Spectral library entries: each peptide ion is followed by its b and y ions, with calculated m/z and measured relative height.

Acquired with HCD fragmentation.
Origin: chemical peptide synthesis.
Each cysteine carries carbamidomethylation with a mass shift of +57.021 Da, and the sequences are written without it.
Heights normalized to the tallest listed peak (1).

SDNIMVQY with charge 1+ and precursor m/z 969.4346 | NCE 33
182.081|0.02 <y1>
203.066|0.12 <b2>
310.140|0.19 <y2>
317.109|1.00 <b3>
409.208|0.05 <y3>
430.193|0.93 <b4>
540.249|0.04 <y4>
561.234|0.40 <b5>
660.302|0.16 <b6>

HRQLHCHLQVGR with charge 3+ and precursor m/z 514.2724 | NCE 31
175.119|0.20 <y1>
232.140|0.10 <y2>
294.167|0.08 <b2>
331.209|0.20 <y3>
336.688|0.33 <b5^2>
355.209|0.48 <y6^2>
416.703|0.34 <b6^2>
422.226|0.05 <b3>
435.224|0.48 <y7^2>
459.267|0.85 <y4>
485.233|0.72 <b7^2>
503.754|0.20 <y8^2>
535.310|0.21 <b4>
541.775|0.26 <b8^2>
560.296|0.06 <y9^2>
572.352|1.00 <y5>
605.804|0.25 <b9^2>
624.325|0.10 <y10^2>
655.338|0.07 <b10^2>
672.369|0.58 <b5>
683.849|0.09 <b11^2>
702.375|0.11 <y11^2>
709.410|0.60 <y6>
832.399|0.16 <b6>
869.441|0.38 <y7>

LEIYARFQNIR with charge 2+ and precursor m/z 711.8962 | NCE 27
175.119|0.27 <y1>
243.134|0.32 <b2>
288.203|0.02 <y2>
356.218|0.15 <b3>
534.291|0.02 <y8^2>
568.298|0.03 <b9^2>
590.833|1.00 <y9^2>
677.373|0.10 <y5>
746.420|0.06 <b6>
893.488|0.03 <b7>
1021.547|0.06 <b8>
1135.589|0.09 <b9>
1248.674|0.15 <b10>

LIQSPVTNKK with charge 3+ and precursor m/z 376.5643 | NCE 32
147.113|0.21 <y1>
227.175|0.16 <b2>
245.653|0.03 <y4^2>
275.208|0.25 <y2>
343.713|0.54 <y6^2>
355.234|0.10 <b3>
387.229|0.10 <y7^2>
389.251|0.24 <y3>
451.259|0.02 <y8^2>
490.298|1.00 <y4>
507.801|0.01 <y9^2>
539.319|0.02 <b5>
589.367|0.33 <y5>
686.420|0.75 <y6>
773.452|0.33 <y7>
901.510|0.02 <y8>

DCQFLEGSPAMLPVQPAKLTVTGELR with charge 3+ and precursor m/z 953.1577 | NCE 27
175.119|0.04 <y1>
276.065|0.26 <b2>
288.203|0.07 <y2>
404.123|0.51 <b3>
474.267|0.02 <y4>
551.192|0.49 <b4>
575.315|0.04 <y5>
592.854|0.05 <y11^2>
664.276|0.18 <b5>
674.383|0.03 <y6>
754.943|0.59 <y14^2>
775.431|0.07 <y7>
793.319|0.12 <b6>
811.485|0.12 <y15^2>
877.006|0.06 <y16^2>
888.515|0.07 <y8>
912.524|0.03 <y17^2>
937.372|0.11 <b8>
961.051|1.00 <y18^2>
1004.567|0.23 <y19^2>
1016.610|0.02 <y9>
1033.077|0.91 <y20^2>
1097.599|0.73 <y21^2>
1154.141|0.41 <y22^2>
1184.700|0.33 <y11>
1227.675|0.22 <y23^2>
1291.704|0.04 <y24^2>
1312.758|0.07 <y12>
1349.586|0.02 <b12>
1411.827|0.02 <y13>
1508.880|0.56 <y14>
1621.964|0.05 <y15>
1753.004|0.02 <y16>

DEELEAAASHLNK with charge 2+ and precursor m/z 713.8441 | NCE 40
147.113|0.05 <y1>
245.077|1.00 <b2>
261.156|0.12 <y2>
374.119|0.55 <b3>
374.240|0.11 <y3>
487.203|0.04 <b4>
511.299|0.13 <y4>
598.331|0.11 <y5>
616.246|0.01 <b5>
669.368|0.10 <y6>
740.405|0.10 <y7>
811.442|0.14 <y8>
940.485|0.09 <y9>
1053.569|0.03 <y10>

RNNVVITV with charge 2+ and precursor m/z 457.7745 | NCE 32
118.086|0.19 <y1>
219.134|0.58 <y2>
242.635|0.08 <b4^2>
292.169|0.05 <b5^2>
332.218|0.01 <y3>
385.194|0.24 <b3>
399.235|0.04 <b7^2>
484.263|0.49 <b4>
583.331|1.00 <b5>
696.415|0.67 <b6>
797.463|0.12 <b7>

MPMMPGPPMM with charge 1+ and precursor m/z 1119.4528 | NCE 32
229.101|0.11 <b2>
360.141|0.27 <b3>
378.152|0.13 <y3>
475.204|1.00 <y4>
491.181|0.06 <b4>
532.226|0.09 <y5>
588.234|0.02 <b5>
629.279|0.59 <y6>
645.256|0.02 <b6>
742.308|0.02 <b7>
760.319|0.08 <y7>

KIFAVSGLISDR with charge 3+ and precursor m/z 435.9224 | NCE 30
175.119|0.29 <y1>
245.635|0.09 <y4^2>
290.146|0.07 <y2>
302.177|0.02 <y5^2>
377.178|0.94 <y3>
389.255|0.03 <b3>
460.292|0.21 <b4>
490.262|1.00 <y4>
559.360|0.12 <b5>
603.346|0.10 <y5>
646.392|0.03 <b6>
660.367|0.18 <y6>
703.414|0.31 <b7>
747.400|0.18 <y7>
816.498|0.15 <b8>

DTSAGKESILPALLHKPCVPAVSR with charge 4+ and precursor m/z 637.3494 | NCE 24
217.082|0.05 <b2>
265.158|0.08 <y5^2>
443.234|0.02 <y8^2>
445.217|0.05 <b9^2>
459.599|0.02 <y12^3>
501.759|0.07 <b10^2>
507.282|0.03 <y9^2>
515.629|0.95 <y14^3>
529.309|0.15 <y5>
550.285|0.03 <b11^2>
553.324|0.11 <y15^3>
575.811|0.16 <y10^2>
585.804|0.03 <b12^2>
628.378|0.03 <y6>
632.353|0.15 <y11^2>
642.346|0.03 <b13^2>
673.363|0.05 <b19^3>
688.895|0.10 <y12^2>
724.414|0.10 <y13^2>
724.749|0.03 <y20^3>
748.428|0.03 <y21^3>
772.940|1.00 <y14^2>
776.342|0.08 <b8>
777.439|0.08 <y22^3>
829.482|0.03 <y15^2>
885.461|0.07 <y8>
889.426|0.28 <b9>
1002.510|0.15 <b10>
1009.541|0.02 <b19^2>